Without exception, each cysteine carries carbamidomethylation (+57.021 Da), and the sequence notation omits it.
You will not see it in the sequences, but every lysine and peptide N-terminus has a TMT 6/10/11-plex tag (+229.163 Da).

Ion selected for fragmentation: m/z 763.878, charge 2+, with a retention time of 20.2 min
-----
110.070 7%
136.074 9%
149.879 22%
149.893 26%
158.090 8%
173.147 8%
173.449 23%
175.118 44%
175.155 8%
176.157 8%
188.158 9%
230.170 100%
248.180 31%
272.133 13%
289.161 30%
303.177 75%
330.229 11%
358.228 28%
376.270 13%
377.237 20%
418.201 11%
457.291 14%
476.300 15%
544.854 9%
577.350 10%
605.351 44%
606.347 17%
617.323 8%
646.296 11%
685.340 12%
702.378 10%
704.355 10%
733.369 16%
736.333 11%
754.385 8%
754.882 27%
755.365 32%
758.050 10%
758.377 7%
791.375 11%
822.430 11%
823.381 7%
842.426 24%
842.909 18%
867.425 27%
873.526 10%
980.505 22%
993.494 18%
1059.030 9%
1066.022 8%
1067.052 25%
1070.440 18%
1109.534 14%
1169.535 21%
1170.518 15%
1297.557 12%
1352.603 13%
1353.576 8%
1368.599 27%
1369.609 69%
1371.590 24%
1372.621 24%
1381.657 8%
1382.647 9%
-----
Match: QVCSYIEENR
Reliability: very high
Mods: only the fixed ones; Calculated mass: 1525.7398 Da; Explained intensity: 38%; Bond coverage: 9 of 9; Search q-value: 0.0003; Observed mass: 1525.741 Da
Fragment assignments: 136.074 immonium Y; 158.090 y1-17; 175.118 y1; 230.170 intact tag; 272.133 y2-17; 289.161 y2; 330.229 a1; 358.228 b1; 418.201 y3; 457.291 b2; 617.323 b3; 704.355 b4; 754.882 parent-18^2+; 755.365 parent-17^2+; 823.381 y6; 867.425 b5; 980.505 b6; 1070.440 y8; 1109.534 b7; 1169.535 y9; 1352.603 b9

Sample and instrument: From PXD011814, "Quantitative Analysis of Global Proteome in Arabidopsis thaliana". Material from Arabidopsis thaliana was analysed. The protease used was trypsin. Instrument: Q Exactive (fragmentation by HCD).